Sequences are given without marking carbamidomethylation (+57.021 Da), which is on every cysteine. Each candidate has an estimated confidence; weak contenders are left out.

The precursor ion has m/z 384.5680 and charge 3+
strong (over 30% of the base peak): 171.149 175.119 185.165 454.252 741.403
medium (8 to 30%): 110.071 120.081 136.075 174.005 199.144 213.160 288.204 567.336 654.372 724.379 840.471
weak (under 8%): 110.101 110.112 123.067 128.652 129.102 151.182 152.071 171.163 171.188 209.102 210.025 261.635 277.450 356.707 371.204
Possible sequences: {"IVVVSSLAHAR": "99%"}
PTMs: none
Formula: C51H90N16O14
Bonds covered: 7 of 10
Neutral mass: 1150.682 Da
Annotation: H immonium = 110.071, int(VV-CO) = 171.149, y1+ = 175.119, a2+ = 185.165, int(VV) = 199.144, int(AH) = 209.102, b2+ = 213.160, y7++ = 371.204, y4+ = 454.252, y5+ = 567.336, y6+ = 654.372, y7-NH3+ = 724.379, y7+ = 741.403, y8+ = 840.471

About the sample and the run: This sample is of Drosophila melanogaster origin. Experimental condition: strain: S2 cell line; material: cells; extract: anti-HA immunoprecipitate, in-gel digest. Digestion was done with trypsin. Data were collected on Orbitrap Fusion Lumos. Where isotope peaks gave a fragment's charge, it was converted to its singly charged m/z.